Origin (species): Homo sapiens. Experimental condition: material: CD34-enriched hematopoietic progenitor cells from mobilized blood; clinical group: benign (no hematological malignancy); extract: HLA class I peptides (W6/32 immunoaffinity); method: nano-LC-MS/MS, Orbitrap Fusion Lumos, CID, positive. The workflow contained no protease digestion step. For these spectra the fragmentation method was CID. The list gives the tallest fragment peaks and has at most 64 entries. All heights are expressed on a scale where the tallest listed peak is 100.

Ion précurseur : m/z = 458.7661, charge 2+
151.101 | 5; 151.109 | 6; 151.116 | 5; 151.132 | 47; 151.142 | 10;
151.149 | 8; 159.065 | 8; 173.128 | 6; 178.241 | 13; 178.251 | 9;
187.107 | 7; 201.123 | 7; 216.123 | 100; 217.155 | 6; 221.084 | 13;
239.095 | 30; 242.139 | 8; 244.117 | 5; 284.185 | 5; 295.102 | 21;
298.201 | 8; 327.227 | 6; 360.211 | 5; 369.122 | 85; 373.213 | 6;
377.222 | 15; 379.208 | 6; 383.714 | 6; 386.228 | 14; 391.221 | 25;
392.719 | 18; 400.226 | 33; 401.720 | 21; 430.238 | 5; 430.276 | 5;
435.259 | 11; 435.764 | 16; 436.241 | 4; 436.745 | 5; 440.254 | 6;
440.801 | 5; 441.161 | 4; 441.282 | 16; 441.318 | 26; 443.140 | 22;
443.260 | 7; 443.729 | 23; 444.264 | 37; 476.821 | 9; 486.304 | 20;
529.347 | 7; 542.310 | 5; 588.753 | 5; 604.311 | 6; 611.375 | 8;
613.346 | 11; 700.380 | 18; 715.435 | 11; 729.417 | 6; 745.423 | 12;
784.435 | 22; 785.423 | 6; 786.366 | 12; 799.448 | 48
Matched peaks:
217.155 → y2
611.375 → y6
613.346 → b6
700.380 → b7
799.448 → b8
400.226 → b8^2+
391.221 → b8-H2O^2+
Call: APHPPLSVV
Confidence: 90%
Modified residues: none; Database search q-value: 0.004; Taxon: Homo sapiens; Residues whose order the peaks leave open: A1-H3, P4-L6